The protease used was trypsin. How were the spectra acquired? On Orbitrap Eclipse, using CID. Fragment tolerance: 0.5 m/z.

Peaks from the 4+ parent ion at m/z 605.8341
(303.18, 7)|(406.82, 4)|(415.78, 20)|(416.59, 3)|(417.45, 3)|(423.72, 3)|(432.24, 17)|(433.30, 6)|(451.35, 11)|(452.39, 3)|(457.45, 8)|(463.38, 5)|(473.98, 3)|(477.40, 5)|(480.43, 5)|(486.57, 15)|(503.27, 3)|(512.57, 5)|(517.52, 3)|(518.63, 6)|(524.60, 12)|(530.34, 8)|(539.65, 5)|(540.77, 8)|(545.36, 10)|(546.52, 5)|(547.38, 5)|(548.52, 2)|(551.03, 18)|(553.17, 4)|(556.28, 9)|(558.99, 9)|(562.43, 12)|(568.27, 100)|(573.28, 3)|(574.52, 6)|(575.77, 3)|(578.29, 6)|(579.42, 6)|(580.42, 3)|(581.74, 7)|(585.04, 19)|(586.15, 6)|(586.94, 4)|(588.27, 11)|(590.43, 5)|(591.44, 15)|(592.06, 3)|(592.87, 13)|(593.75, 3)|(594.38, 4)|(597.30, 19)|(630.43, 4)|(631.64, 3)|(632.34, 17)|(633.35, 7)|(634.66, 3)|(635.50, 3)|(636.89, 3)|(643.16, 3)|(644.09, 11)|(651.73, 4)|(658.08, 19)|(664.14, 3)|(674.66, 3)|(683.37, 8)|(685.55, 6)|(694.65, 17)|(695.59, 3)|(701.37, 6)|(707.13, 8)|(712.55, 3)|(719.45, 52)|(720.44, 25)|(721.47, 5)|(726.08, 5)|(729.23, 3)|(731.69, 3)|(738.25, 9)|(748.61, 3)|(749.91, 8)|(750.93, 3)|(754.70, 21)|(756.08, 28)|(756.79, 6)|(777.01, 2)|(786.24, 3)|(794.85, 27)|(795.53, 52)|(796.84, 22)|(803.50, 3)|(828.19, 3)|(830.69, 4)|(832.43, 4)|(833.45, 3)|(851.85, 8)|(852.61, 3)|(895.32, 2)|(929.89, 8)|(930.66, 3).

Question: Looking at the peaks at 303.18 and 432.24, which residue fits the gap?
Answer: The two peaks differ by 129.06; this matches glutamate (E), residue mass 129.04.

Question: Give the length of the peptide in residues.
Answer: The peptide is 20 residues long.

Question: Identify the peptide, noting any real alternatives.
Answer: [+304.2071]-RQGVQVQVSTSNISSLEGAR
Confidence: 99%

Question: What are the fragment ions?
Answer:
y3 303.18
y4 432.24
y5 545.36
y6 632.34
y7 719.45
y8 832.43
y11++ 568.27
b7++ 551.03
b9++ 644.09
b10++ 694.65
b11++ 738.25
b12++ 794.85
b13++ 851.85
y6 M+1 633.35
y7 M+1 720.44
y8 M+1 833.45